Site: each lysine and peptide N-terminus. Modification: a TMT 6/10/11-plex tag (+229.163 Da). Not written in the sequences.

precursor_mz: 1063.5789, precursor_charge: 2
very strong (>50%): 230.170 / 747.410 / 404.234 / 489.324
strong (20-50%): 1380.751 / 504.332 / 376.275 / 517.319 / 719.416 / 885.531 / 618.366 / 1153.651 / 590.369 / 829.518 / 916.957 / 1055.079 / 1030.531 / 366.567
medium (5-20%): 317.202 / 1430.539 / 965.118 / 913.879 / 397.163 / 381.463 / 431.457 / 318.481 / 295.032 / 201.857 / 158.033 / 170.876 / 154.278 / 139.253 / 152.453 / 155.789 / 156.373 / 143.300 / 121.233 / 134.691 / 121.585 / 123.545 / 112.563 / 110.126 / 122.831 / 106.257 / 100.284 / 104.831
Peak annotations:
376.275  y1 +K
504.332  y2 +Q
885.531  y6
1153.651  y9 +GPN
317.202  b1 +S
404.234  b2 +S
517.319  b3 +I
618.366  b4 +T
747.410  b5 +E
1030.531  b8 +PEG
489.324  a3
590.369  a4
719.416  a5
230.170  intact tag
Call: SSITEPEGPNGPNIQK, probability 0.99
Chemical formula: C86[13C]8H154N22[15N]2O31
Precursor error: +0.5 ppm
Matched intensity: 57%
Cleavages seen: 10 of 15
Precursor neutral mass: 2125.143 Da
Residues whose order the peaks leave open: P6-E7, P9-N10, G11-I14

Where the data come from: Sampled organism(s): Canis lupus familiaris. Recorded for this sample: strain: MDCK-II. The digestion used trypsin. The experiment used Orbitrap Fusion Lumos as its mass spectrometer.